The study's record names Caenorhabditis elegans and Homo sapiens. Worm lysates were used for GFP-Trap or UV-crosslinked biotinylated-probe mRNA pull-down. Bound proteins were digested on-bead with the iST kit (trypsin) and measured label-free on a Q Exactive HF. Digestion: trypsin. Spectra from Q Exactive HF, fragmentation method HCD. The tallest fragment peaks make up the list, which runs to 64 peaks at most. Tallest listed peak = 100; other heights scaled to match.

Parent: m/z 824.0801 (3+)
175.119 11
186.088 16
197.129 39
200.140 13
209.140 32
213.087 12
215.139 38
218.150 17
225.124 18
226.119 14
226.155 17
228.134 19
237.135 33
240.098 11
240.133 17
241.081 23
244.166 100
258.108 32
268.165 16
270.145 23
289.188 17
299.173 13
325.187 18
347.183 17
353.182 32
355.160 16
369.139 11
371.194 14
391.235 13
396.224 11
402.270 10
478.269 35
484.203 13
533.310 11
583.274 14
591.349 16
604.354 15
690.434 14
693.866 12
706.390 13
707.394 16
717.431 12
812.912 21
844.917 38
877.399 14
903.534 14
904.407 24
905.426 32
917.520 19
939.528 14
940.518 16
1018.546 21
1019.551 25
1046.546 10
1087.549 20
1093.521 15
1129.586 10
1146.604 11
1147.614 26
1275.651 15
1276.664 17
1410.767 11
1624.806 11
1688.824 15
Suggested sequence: APVQEEKPPAEM[Oxidation]TEAEIAMLAAK
Confidence: 99%
Mods: oxidation on M12
Calculated monoisotopic mass: 2469.2131 Da
Precursor error: +2.2 ppm
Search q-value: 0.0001
Species: Caenorhabditis elegans
Measured neutral mass: 2469.218 Da
Order taken from the database: A1-V3, E5-K7, P8-M12, A15-E16, A22-K23
Identified fragments: y2-H2O = 200.140, y2 = 218.150, b3 = 268.165, y3 = 289.188, internal PVQ = 325.187, b4 = 396.224, y4 = 402.270, y5 = 533.310, internal PVQEE = 583.274, y6 = 604.354, y7 = 717.431, y16-CH4SO^2 = 812.912, y16^2 = 844.917, b16^2 = 877.399, y9 = 917.520, y10 = 1046.546, y20-NH3^2 = 1093.521, y11-H2O = 1129.586, y11 = 1147.614, y16 = 1688.824